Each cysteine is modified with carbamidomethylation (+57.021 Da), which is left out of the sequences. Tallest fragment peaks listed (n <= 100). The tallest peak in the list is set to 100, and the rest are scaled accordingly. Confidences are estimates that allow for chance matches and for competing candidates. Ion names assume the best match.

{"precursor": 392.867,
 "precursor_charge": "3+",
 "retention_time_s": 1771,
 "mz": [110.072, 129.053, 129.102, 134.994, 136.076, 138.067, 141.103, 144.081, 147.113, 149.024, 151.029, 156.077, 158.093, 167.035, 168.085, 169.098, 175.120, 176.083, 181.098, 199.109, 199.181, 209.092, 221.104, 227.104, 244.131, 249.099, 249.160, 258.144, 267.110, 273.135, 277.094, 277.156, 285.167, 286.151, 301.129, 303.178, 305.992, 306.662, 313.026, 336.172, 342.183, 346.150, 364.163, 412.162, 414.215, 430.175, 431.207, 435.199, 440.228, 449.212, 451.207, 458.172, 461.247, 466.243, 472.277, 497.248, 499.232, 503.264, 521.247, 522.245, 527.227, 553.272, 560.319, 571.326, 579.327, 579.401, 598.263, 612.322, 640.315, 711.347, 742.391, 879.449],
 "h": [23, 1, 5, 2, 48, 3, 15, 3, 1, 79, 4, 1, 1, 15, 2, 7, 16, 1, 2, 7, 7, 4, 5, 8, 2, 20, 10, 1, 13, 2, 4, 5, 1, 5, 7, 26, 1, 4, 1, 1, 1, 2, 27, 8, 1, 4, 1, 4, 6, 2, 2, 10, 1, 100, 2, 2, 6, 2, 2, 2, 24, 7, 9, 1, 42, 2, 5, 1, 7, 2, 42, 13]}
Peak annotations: 175.12: y1 | 303.18: y2 | 466.24: y3 | 579.33: y4 | 742.39: y5 | 879.45: y6 | 440.23: y6 2+ | 553.27: y8 2+ | 169.10: b2 | 435.20: b4 | 598.26: b5 | 711.35: b6 | 158.09: y1-NH3 | 285.17: y2-H2O | 286.15: y2-NH3 | 449.21: y3-NH3 | 141.10: a2 | 199.11: int. PE-CO | 209.09: int. PE-H2O | 227.10: int. PE | 249.10: int. EH-H2O | 249.16: int. YL-CO | 267.11: int. EH | 273.14: int. HY-CO | 277.16: int. YL | 301.13: int. HY | 346.15: int. PEH-H2O | 364.16: int. PEH | 412.16: int. EHY-H2O | 414.22: int. HYL | 430.18: int. EHY | 527.23: int. PEHY | 110.07: H immonium | 136.08: Y immonium
Peptide matches:
1. APEHYLYQR - high, 99%
Modified residues: none | Explained intensity: 72% | Protein: Metal transporter CNNM1 (CNNM1, Q9NRU3) | Protein positions: 656-664 | Order taken from the database: none

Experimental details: This one is from Homo sapiens. Proteolysis was carried out with trypsin. Fragmentation by HCD.